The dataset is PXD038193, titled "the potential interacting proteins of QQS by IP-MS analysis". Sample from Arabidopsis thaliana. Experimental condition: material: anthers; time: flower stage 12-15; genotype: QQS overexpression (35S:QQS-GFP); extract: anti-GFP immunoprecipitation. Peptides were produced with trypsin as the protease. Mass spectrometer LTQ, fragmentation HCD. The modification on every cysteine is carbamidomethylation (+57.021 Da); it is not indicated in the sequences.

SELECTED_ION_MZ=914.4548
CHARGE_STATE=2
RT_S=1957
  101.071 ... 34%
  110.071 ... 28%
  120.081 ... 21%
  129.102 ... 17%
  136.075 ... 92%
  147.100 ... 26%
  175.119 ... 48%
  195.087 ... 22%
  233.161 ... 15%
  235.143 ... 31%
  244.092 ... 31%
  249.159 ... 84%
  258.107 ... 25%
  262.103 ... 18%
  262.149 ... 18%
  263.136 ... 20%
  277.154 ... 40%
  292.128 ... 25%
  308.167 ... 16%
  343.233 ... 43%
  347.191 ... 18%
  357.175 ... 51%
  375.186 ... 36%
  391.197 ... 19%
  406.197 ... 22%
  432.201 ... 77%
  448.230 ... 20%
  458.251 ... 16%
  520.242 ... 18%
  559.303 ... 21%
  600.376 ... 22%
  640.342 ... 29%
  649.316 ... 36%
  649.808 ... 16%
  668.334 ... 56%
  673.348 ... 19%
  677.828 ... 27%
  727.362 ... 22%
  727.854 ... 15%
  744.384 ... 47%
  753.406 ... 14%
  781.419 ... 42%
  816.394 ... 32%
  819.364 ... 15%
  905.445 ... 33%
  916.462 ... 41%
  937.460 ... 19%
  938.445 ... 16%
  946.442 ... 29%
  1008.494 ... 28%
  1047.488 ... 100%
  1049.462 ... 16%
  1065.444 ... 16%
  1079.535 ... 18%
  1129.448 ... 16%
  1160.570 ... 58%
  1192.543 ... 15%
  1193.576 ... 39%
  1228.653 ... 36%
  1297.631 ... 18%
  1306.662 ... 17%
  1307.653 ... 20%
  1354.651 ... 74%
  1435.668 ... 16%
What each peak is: 175.119 y1, 432.201 y3, 673.348 y6, 744.384 y7, 946.442 y9, 1047.488 y10, 1160.570 y11, 1297.631 y12, 649.316 y12²⁺, 1354.651 y13, 677.828 y13²⁺, 727.362 y14²⁺, 262.103 b3, 375.186 b4, 668.334 b7, 781.419 b8, 244.092 b3-H2O, 357.175 b4-H2O, 347.191 a4, 640.342 a7, 905.445 p-H2O²⁺, 195.087 int(GH), 110.071 imm H
Putative peptide: SSSLVGHITSDAGALPCR (confidence 0.99)
Modifications: only the fixed ones | Calculated mass: 1826.8945 Da | Precursor mass error: +0.3 ppm | Bonds covered: 11 of 17 | Protein match: Probable pectate lyase 1 (At1g04680, Q940Q1) | Protein positions: 407-424 | Order not shown by the fragments: S10-D11, G13-L15, P16-C17